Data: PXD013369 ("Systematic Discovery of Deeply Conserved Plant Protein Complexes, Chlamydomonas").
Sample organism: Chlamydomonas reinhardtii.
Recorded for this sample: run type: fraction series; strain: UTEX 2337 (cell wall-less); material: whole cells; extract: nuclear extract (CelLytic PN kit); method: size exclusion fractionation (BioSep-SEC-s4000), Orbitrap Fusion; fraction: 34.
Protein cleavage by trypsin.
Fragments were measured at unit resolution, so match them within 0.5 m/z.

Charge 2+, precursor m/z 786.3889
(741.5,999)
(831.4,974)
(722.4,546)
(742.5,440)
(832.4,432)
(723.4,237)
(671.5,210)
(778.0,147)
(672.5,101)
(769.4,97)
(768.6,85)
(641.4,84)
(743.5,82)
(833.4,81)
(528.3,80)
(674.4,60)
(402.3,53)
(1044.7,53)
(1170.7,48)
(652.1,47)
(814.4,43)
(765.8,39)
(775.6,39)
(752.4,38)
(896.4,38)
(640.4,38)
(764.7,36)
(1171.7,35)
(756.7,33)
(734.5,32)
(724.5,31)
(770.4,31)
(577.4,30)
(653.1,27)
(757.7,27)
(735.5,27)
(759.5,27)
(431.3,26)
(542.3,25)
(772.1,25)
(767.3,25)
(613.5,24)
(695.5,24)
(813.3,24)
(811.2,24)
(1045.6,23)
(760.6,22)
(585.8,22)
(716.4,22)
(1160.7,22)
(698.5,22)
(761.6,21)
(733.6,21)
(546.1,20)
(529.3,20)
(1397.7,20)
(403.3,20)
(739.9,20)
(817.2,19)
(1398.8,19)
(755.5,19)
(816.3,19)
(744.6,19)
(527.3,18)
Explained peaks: 402.3 (y3 +VQR), 741.5 (y6 +PLE), 1044.7 (y9 +TSD), 528.3 (b5), 716.4 (b7 +TS), 831.4 (b8 +D), 1170.7 (b11 +PLE), 1397.7 (b13 +VQ), 698.5 (b7-18), 813.3 (b8-18), 814.4 (b8-17), 403.3 (y3 iso1), 529.3 (b5 iso1), 742.5 (y6 iso1), 832.4 (b8 iso1), 1045.6 (y9 iso1), 1171.7 (b11 iso1), 1398.8 (b13 iso1)
Proposed peptide: AANRDTSDPLEVQR, probability 90%
PTMs: none | Monoisotopic mass: 1570.7699 Da | Error: -4.3 ppm | Explained intensity: 55% | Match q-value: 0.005 | Residues the ladder does not order: A1-D5, T6-S7, P9-E11, V12-Q13